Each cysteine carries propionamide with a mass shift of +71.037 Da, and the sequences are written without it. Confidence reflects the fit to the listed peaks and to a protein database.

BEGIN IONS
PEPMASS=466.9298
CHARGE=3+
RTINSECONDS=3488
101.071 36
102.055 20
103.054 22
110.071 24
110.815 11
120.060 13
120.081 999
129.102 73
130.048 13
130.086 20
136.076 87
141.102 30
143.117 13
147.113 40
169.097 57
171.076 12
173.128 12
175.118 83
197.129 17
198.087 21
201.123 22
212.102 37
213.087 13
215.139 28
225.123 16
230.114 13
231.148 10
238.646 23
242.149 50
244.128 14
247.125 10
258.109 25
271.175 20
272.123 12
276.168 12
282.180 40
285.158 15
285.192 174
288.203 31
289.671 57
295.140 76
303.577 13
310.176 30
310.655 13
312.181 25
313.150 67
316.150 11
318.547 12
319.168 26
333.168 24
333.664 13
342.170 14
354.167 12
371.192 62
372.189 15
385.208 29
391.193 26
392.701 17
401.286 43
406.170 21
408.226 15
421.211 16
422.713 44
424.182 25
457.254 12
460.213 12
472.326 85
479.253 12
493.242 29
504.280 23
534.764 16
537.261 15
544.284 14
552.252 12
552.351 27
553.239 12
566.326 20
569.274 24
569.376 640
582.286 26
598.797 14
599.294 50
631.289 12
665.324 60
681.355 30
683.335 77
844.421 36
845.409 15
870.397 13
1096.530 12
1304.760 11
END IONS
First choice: IQEPNTFPAILR
Estimated probability: 99%
Formula: C64H103N17O18 | Theoretical neutral mass: 1397.7667 Da | Mass error: +0.6 ppm | Intensity explained: 67% | Bonds covered: 9 of 11 | Protein match: N-acetylglucosamine-6-sulfatase (GNS, Q1LZH9) | Location: 134-145 | Species: Bos taurus | Measured neutral mass: 1397.768 Da
Fragment matches: Imm-Q = 101.071, Imm-E = 102.055, Imm-F = 120.081, int(PA-28) = 141.102, int(PA) = 169.097, y1 = 175.118, int(PN) = 212.102, b2-17 = 225.123, int(QE-28) = 230.114, b2 = 242.149, int(QE) = 258.109, y2-17 = 271.175, int(PAI) = 282.180, y5^2 = 285.192, y2 = 288.203, int(PNT-18) = 295.140, int(PNT) = 313.150, b3-17 = 354.167, b3 = 371.192, y3 = 401.286, y4 = 472.326, y5-17 = 552.351, y5 = 569.376, b5 = 582.286, b6-18 = 665.324, b6 = 683.335
Apparently also in the isolation window: FKDIFQEIYDKQYK/4 at m/z 466.99, with y1 = 147.113, b2 = 276.168, y2 = 310.176, b4 = 504.280, y4 = 566.326, y5 = 681.355, y6 = 844.421

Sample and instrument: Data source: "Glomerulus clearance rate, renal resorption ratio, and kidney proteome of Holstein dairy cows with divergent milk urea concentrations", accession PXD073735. The sample is from Bos taurus. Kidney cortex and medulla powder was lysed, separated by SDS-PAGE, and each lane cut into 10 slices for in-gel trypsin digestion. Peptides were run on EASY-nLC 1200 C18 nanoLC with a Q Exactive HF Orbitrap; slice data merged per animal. Digestion of the proteins employed trypsin. Which instrument? Q Exactive HF.